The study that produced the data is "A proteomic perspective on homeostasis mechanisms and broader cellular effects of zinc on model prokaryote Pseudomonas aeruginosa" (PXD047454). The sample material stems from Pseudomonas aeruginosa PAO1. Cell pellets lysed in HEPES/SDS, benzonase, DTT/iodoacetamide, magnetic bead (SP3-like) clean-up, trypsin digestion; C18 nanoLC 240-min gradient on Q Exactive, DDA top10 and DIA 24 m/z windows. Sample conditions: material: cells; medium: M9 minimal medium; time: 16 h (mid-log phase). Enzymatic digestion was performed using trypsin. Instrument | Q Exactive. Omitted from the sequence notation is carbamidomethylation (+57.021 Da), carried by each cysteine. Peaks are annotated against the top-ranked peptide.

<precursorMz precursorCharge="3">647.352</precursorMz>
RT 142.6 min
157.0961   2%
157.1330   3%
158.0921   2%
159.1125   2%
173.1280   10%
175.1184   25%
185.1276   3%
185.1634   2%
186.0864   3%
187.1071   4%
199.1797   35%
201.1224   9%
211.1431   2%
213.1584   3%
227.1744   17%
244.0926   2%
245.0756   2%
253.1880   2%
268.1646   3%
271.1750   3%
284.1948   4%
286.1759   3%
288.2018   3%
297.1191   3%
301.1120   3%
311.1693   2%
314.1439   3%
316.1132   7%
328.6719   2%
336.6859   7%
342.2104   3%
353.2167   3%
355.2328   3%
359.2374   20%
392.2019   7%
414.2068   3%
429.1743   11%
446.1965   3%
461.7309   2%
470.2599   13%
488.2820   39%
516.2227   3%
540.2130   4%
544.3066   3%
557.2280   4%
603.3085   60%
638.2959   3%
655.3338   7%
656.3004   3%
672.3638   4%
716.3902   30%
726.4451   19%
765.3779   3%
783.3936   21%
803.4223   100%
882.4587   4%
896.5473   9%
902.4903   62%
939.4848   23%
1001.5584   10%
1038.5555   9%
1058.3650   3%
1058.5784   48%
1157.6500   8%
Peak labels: 175.1184 [y1 +R]; 288.2018 [y2 +I]; 359.2374 [y3 +A]; 488.2820 [y4 +E]; 603.3085 [y5 +D]; 716.3902 [y6 +I]; 803.4223 [y7 +S]; 902.4903 [y8 +V]; 1001.5584 [y9 +V]; 1058.5784 [y10 +G]; 1157.6500 [y11 +V]; 227.1744 [b2 +LI]; 284.1948 [b3 +G]; 355.2328 [b4 +A]; 470.2599 [b5 +D]; 655.3338 [b7 +GQ]; 783.3936 [b8 +Q]; 882.4587 [b9 +V]; 939.4848 [b10 +G]; 1038.5555 [b11 +V]; 158.0921 [y1-NH3]; 271.1750 [y2-NH3]; 342.2104 [y3-NH3]; 765.3779 [b8-H2O]; 199.1797 [a2]; 157.0961 [internal-VG]; 157.1330 [internal-AI-CO]; 159.1125 [internal-VS-CO]; 173.1280 [internal-SI-CO]; 185.1276 [internal-AI]; 186.0864 [internal-GQ]; 187.1071 [internal-VS]; 201.1224 [internal-SI]; 244.0926 [internal-GAD]; 245.0756 [internal-DE]; 268.1646 [internal-VVS-H2O]; 286.1759 [internal-VVS]; 301.1120 [internal-DGQ]; 314.1439 [internal-GQQ]; 316.1132 [internal-DEA]; 429.1743 [internal-DGQQ]
First choice: LIGADGQQVGVVSIDEAIR
Confidence in the match: 99%
Mods: none; Share of listed intensity explained: 87%; Bonds covered: 16 of 18; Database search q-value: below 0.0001; Protein match: Translation initiation factor IF-3 (infC, Q9I0A0); Location: 30-48; Taxon: Pseudomonas aeruginosa; Observed mass: 1939.034 Da